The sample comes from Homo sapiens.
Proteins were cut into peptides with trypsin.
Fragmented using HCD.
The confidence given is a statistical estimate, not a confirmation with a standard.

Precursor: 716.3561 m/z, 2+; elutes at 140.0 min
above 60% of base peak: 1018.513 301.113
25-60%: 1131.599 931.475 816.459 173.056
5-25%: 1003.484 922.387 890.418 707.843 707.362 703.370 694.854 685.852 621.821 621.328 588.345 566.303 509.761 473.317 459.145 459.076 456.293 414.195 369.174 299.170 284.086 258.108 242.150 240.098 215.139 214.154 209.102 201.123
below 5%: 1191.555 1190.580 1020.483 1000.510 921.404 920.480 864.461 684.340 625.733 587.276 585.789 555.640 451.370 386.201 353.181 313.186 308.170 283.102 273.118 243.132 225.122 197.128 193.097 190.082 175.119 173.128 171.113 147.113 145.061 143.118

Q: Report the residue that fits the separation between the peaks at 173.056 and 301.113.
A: The two peaks differ by 128.057; this matches glutamine (Q), residue mass 128.059.

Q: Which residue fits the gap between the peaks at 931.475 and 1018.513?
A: The gap comes to 87.038. The residue that fits is serine (S), residue mass 87.032.

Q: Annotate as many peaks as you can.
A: 143.118 -> internal AV-CO, 145.061 -> a1, 147.113 -> y1, 171.113 -> internal AV, 173.056 -> b1, 173.128 -> internal IS-CO, 201.123 -> internal IS, 214.154 -> internal QI-CO, 242.150 -> internal QI, 273.118 -> a2, 283.102 -> b2-H2O, 284.086 -> b2-NH3, 301.113 -> b2, 386.201 -> a3, 414.195 -> b3, 456.293 -> y4-NH3, 473.317 -> y4, 509.761 -> y9(2+), 566.303 -> y10(2+), 588.345 -> y5, 621.328 -> y11-H2O(2+), 621.821 -> y11-NH3(2+), 703.370 -> y6, 707.843 -> precursor-NH3(2+), 816.459 -> y7, 931.475 -> y8, 1000.510 -> y9-H2O, 1018.513 -> y9, 1131.599 -> y10

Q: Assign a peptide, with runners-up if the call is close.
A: (+43.01)-EQISDIDDAVRK
Assignment confidence: 99%
Other possibilities: none

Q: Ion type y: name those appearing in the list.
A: y1, y4, y5, y6, y7, y8, y9 and y10.